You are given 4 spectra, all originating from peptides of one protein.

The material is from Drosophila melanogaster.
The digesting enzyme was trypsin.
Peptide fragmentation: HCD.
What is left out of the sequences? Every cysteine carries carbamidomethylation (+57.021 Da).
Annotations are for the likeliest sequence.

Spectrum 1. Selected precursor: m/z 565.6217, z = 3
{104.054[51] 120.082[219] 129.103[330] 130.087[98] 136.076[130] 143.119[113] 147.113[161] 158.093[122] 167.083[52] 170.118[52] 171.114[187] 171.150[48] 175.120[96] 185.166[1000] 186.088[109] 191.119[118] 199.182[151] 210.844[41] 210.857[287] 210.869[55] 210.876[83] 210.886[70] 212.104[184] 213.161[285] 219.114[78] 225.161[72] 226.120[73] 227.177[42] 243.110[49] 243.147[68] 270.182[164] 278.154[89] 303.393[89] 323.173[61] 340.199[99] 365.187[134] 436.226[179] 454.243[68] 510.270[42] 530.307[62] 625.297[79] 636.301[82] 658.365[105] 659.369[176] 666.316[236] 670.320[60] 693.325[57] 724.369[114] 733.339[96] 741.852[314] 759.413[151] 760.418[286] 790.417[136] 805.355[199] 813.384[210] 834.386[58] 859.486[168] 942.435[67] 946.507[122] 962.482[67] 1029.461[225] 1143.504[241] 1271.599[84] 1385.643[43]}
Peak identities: 104.054 imm(M), 120.082 imm(F), 129.103 y(1)-H2O, 130.087 y(1)-NH3, 147.113 y(1), 185.166 a(2), 212.104 internal-PN, 213.161 b(2), 243.147 internal-NK, 278.154 y(2), 340.199 internal-PNK, 365.187 y(3), 436.226 y(4), 454.243 internal-PNKN, 636.301 y(11) 2+, 666.316 y(6), 670.320 internal-PNKNSE, 693.325 y(12) 2+, 733.339 y(13)-NH3 2+, 741.852 y(13) 2+, 813.384 y(7), 942.435 y(8), 1029.461 y(9), 1143.504 y(10), 1271.599 y(11), 1385.643 y(12)
Call: VLPNKNSEFTEASMK
Estimated confidence: very strong, 99%

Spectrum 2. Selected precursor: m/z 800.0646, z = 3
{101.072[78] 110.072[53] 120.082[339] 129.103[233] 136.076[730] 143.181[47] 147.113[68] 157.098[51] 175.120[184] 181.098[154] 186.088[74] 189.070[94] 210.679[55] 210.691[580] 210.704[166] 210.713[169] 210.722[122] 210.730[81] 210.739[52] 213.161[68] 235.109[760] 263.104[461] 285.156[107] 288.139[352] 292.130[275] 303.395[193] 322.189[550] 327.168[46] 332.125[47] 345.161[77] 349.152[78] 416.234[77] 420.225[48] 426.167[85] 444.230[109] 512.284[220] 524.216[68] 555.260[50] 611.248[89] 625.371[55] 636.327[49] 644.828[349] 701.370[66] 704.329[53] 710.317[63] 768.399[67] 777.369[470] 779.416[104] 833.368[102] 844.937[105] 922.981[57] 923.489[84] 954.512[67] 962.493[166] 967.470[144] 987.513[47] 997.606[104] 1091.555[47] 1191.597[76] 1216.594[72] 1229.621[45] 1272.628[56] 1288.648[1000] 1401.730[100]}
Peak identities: 101.072 imm(Q), 120.082 imm(F), 129.103 internal-GV-CO, 136.076 imm(Y), 157.098 internal-GV, 175.120 y(1), 186.088 internal-QG, 189.070 internal-MG, 213.161 internal-VI, 235.109 a(2), 263.104 b(2), 285.156 internal-QGV, 288.139 internal-GVM, 292.130 internal-YQ, 322.189 y(2), 327.168 internal-PTQ, 345.161 internal-GVMG, 349.152 internal-YQG, 426.167 b(3), 444.230 y(7)-H2O 2+, 512.284 internal-PTQGK, 611.248 b(5), 644.828 y(11) 2+, 701.370 y(12) 2+, 710.317 b(6), 777.369 y(6), 779.416 y(14) 2+, 844.937 y(15) 2+, 922.981 y(17) 2+, 923.489 y(17) 2+ iso1, 962.493 y(8), 1191.597 y(10), 1288.648 y(11), 1401.730 y(12)
Call: DFYQGVMGVIPTQGKPWGDFR
Estimated confidence: very strong, 99%

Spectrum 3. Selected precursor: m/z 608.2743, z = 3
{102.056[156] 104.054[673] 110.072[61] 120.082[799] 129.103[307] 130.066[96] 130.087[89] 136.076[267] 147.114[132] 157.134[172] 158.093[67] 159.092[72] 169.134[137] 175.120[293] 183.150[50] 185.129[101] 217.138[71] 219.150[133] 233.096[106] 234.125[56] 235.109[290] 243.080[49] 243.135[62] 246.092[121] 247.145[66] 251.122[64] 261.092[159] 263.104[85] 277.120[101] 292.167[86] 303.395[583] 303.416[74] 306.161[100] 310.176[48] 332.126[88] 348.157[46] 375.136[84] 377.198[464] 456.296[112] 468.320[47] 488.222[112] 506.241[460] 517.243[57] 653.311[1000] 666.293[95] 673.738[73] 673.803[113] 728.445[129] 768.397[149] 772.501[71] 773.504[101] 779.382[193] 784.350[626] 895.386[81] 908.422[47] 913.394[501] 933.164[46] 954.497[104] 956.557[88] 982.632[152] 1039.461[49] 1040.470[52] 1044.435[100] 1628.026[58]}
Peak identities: 102.056 imm(E), 104.054 imm(M), 120.082 imm(F), 136.076 imm(Y), 158.093 y(1)-NH3, 175.120 y(1), 233.096 internal-ME-CO, 243.080 internal-ME-H2O, 243.135 internal-EL, 246.092 internal-NM, 261.092 internal-ME, 277.120 internal-FE, 292.167 b(2), 306.161 y(2), 332.126 internal-EAM, 348.157 internal-FEA, 375.136 internal-NME, 377.198 y(3), 488.222 internal-NMEL, 506.241 y(4), 653.311 y(5), 666.293 b(5), 779.382 b(6), 784.350 y(6), 895.386 y(7)-H2O, 913.394 y(7), 1039.461 b(8), 1040.470 b(8) iso1, 1044.435 y(8)
Call: YKNMELMEMFEAMR
Estimated confidence: very strong, 99%

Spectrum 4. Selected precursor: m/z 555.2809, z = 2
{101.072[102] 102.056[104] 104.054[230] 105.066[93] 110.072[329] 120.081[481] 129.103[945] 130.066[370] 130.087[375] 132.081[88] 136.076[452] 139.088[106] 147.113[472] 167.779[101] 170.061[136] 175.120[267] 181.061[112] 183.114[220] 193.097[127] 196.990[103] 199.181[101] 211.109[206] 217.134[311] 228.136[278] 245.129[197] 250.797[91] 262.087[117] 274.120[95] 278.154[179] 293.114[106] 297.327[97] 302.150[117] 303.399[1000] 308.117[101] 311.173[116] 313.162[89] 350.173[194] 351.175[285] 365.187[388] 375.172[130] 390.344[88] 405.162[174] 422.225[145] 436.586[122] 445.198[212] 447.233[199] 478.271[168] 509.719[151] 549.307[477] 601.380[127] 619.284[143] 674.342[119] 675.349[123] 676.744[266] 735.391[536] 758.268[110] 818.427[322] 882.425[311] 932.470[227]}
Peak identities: 104.054 imm(M), 129.103 y(1)-H2O, 130.087 y(1)-NH3, 147.113 y(1), 211.109 b(2)-NH3, 228.136 b(2), 278.154 y(2), 311.173 b(3)-CH4SO, 365.187 y(3), 375.172 b(3), 405.162 internal-M(ox)WA, 478.271 y(4), 549.307 y(5), 735.391 y(6), 818.427 y(7)-CH4SO, 882.425 y(7), 932.470 y(8)-CH4SO
Call: LNM(ox)WALSMK
Estimated confidence: very strong, 99%

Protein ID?
Probable cytochrome P450 12a4, mitochondrial (Cyp12a4, Q9VE00).

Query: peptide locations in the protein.
LNMWALSMK (53-61), YKNMELMEMFEAMR (69-82), DFYQGVMGVIPTQGKPWGDFR (138-158), VLPNKNSEFTEASMK (366-380).

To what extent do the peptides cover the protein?
Coverage by residue: 59 of 536 (11%).